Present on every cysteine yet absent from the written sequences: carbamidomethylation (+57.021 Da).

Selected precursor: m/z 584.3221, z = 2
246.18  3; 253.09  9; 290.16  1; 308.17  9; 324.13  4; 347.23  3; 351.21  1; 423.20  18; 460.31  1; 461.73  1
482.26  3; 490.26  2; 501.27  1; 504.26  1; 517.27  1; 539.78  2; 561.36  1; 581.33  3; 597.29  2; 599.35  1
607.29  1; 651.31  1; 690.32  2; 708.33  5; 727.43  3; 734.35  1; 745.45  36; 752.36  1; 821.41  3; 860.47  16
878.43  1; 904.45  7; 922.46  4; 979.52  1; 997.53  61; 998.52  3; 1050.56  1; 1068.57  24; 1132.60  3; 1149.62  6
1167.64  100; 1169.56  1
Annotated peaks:
mz,ion
246.18,y2+ +VK
347.23,y3+ +T
460.31,y4+ +L
561.36,y5+ +T
745.45,y7+ +PS
860.47,y8+ +D
997.53,y9+ +H
1068.57,y10+ +A
308.17,b3+ +VAH
423.20,b4+ +D
607.29,b6+ +PS
708.33,b7+ +T
821.41,b8+ +L
922.46,b9+ +T
461.73,b9++
727.43,y7-H2O+
979.52,y9-H2O+
490.26,y9-H2O++
1050.56,y10-H2O+
290.16,b3-H2O+
690.32,b7-H2O+
904.45,b9-H2O+
1167.64,p+
253.09,internal HD
324.13,internal AHD
Suggested sequence: VAHDPSTLTVK
Chance of being right: 99%
Molecular formula: C51H86N14O17 | Calculated monoisotopic mass: 1166.6295 Da | Mass error: +0.1 ppm | Share of listed intensity explained: 91% | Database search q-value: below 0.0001 | Protein's organism: Caulobacter vibrioides | Neutral mass: 1166.630 Da | Order not fixed by the main ion series: P5-S6, V10-K11

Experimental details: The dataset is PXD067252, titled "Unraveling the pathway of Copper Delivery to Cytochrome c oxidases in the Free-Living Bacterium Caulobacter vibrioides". The material is from Caulobacter vibrioides NA1000. Protease used: trypsin. The instrument used was timsTOF Pro.